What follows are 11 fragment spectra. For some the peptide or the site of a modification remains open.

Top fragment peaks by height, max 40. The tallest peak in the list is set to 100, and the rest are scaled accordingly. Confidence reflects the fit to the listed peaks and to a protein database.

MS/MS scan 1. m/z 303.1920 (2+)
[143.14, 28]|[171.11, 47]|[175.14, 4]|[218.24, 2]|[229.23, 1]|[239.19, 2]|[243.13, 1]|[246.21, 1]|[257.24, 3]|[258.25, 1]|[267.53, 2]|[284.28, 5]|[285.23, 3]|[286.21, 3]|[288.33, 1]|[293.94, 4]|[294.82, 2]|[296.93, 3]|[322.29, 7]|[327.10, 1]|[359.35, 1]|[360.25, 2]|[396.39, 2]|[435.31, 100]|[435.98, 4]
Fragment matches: no ion series assigned
Peptide call: no confident match

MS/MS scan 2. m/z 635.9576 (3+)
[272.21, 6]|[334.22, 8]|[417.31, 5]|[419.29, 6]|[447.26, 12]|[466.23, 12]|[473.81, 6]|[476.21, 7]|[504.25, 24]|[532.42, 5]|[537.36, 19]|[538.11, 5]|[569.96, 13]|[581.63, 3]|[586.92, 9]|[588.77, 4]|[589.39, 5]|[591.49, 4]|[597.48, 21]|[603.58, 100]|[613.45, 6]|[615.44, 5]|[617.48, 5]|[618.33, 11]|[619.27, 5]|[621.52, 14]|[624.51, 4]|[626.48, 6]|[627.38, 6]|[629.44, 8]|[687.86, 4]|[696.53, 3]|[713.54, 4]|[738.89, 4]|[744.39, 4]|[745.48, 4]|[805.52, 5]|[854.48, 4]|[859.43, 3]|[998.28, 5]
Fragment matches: no ion series assigned
Peptide call: no confident match

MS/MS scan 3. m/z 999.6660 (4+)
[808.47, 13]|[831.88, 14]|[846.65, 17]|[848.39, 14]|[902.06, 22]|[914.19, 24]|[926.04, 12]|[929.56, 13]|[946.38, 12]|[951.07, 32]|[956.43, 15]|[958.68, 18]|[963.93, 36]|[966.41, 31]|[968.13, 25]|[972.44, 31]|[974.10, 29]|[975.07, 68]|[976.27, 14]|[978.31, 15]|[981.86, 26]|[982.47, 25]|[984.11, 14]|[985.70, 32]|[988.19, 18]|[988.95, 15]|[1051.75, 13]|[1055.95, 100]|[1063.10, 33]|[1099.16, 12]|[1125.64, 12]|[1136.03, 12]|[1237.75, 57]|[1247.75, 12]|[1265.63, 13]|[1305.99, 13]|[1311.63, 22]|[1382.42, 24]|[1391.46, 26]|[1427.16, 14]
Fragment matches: no ion series assigned
Peptide call: no peptide assigned

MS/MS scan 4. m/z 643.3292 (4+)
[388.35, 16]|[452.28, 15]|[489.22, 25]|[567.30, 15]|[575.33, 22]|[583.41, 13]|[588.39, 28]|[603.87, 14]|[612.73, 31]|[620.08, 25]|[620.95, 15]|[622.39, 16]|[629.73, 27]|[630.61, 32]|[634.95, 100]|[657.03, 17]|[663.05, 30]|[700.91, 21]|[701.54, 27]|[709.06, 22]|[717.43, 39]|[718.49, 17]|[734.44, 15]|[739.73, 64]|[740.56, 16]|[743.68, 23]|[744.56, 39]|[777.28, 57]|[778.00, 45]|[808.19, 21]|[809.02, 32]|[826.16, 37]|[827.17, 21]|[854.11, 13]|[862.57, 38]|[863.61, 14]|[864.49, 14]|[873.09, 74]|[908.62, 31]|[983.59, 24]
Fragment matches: no ion series assigned
Peptide call: no confident match

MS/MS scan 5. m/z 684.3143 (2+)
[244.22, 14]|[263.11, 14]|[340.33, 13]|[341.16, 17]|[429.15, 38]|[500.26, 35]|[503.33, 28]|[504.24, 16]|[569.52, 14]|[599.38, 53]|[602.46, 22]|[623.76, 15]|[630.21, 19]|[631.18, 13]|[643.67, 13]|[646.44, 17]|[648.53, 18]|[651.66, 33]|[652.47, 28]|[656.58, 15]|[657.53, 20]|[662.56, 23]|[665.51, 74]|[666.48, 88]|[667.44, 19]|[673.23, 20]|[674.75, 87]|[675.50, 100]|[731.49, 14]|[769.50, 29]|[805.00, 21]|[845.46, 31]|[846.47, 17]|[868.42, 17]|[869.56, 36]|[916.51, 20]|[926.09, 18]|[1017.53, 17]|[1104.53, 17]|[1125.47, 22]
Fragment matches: no ion series assigned
Peptide call: unassigned

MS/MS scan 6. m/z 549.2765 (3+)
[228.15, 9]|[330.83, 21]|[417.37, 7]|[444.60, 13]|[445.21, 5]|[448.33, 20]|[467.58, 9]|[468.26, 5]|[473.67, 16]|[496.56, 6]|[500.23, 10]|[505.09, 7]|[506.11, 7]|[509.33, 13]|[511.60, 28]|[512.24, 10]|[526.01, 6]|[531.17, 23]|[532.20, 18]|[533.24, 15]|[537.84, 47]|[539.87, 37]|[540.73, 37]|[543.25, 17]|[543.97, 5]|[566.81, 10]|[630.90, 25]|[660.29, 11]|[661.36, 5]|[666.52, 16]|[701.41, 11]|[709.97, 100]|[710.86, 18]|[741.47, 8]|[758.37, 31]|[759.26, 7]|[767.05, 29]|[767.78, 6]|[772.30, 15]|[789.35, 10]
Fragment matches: no ion series assigned
Peptide call: unidentified

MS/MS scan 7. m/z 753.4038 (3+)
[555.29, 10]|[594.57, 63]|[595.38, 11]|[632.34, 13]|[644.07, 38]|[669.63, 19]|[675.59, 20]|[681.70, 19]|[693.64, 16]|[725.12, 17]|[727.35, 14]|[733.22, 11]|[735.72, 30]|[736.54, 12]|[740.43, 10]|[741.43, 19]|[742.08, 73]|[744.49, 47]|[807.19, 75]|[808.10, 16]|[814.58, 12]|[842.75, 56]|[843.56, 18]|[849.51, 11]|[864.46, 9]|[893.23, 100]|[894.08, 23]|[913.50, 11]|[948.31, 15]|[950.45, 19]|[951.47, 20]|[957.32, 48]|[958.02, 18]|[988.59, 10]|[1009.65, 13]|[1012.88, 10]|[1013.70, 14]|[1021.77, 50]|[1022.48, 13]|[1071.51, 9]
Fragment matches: no ion series assigned
Peptide call: unidentified

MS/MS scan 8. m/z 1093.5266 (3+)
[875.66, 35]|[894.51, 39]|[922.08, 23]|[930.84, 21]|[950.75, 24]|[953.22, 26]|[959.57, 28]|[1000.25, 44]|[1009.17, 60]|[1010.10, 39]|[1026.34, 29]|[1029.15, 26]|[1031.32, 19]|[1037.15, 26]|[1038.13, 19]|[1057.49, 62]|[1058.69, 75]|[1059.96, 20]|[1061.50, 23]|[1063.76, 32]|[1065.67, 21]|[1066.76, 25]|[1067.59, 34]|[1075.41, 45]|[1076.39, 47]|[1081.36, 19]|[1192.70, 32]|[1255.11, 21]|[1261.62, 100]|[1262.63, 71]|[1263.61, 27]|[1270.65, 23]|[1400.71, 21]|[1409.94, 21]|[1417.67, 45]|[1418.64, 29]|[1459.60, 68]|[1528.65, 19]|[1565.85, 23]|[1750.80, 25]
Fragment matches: no ion series assigned
Peptide call: unknown

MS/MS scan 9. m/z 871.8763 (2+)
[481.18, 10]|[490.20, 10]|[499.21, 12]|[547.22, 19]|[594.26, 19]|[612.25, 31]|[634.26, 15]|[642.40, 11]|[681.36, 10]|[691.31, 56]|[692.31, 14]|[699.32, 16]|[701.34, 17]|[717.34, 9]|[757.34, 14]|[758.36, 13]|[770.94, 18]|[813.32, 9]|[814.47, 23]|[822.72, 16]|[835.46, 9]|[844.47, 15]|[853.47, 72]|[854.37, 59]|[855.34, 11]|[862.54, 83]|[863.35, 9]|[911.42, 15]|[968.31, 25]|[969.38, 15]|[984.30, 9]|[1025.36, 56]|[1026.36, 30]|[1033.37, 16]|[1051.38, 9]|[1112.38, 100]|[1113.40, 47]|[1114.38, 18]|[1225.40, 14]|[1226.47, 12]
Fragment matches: no ion series assigned
Peptide call: not identified

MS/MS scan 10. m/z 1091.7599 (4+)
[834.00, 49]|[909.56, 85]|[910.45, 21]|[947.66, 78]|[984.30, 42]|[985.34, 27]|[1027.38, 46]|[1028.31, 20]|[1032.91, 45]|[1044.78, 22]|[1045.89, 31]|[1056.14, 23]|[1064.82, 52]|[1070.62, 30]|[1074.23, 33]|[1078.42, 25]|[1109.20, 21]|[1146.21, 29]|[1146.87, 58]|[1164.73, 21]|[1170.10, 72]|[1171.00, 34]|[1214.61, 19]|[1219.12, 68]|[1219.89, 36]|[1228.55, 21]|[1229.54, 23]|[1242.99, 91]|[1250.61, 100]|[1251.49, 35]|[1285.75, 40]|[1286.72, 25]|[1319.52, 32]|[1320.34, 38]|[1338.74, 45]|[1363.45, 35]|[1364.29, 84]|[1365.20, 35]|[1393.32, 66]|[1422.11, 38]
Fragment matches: no ion series assigned
Peptide call: no confident match

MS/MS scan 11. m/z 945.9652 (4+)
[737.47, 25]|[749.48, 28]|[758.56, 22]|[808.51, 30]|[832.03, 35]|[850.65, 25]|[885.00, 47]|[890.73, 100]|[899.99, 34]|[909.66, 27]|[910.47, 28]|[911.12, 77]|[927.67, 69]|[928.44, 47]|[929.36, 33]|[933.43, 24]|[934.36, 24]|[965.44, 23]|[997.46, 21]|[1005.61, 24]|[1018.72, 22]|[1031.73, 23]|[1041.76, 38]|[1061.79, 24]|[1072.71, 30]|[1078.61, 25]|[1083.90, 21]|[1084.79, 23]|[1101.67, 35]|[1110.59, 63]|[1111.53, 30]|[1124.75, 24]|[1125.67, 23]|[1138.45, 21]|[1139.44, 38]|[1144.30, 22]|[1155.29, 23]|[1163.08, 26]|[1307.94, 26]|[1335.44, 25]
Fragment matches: no ion series assigned
Peptide call: none found

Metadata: Source organism: Magallana gigas. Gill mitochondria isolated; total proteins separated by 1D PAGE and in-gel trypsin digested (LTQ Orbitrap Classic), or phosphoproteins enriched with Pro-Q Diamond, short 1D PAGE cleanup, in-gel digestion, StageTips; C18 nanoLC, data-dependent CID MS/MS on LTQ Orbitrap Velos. Protease used: trypsin. Fragment tolerance: 0.5 m/z.